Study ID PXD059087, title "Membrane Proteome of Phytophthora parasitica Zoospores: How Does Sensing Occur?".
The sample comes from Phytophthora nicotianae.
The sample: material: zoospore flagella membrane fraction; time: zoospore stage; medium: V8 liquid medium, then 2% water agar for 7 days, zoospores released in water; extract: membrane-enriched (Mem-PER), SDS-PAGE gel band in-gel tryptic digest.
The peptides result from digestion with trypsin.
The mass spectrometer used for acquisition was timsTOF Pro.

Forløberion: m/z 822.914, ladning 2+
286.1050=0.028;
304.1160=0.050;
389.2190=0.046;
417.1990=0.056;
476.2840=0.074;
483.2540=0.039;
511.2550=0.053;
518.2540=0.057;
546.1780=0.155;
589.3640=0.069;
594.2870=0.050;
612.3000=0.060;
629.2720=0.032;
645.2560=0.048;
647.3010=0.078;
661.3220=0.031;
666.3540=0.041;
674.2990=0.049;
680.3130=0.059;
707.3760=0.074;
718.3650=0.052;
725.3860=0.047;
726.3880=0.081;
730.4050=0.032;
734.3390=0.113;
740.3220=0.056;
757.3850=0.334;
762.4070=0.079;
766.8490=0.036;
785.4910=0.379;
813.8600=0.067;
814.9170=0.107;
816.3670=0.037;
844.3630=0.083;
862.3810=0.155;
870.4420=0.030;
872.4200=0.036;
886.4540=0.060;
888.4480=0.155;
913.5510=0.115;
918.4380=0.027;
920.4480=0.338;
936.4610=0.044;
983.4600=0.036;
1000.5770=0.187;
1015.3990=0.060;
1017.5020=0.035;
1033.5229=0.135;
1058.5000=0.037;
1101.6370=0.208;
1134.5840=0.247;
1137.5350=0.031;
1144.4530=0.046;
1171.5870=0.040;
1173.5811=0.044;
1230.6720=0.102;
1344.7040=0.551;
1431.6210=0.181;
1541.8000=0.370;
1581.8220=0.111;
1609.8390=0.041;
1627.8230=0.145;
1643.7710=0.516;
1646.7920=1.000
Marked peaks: y7 (757.3850), y8 +Y (920.4480), y9 +L (1033.5229), y10 +T (1134.5840), y12 +PI (1344.7040), b5 (511.2550), b6 +T (612.3000), b7 +L (725.3860), b8 +Y (888.4480), b6-H2O (594.2870), b7-H2O (707.3760), b8-H2O (870.4420), a5 (483.2540)
Best candidate: GDQPITLYPDAEVAR [0.90]
Formula: C72H113N19O25
Share of listed intensity explained: 27%
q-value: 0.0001
Neutral mass: 1643.813 Da
Order taken from the database: G1-Q3, P4-I5, P9-R15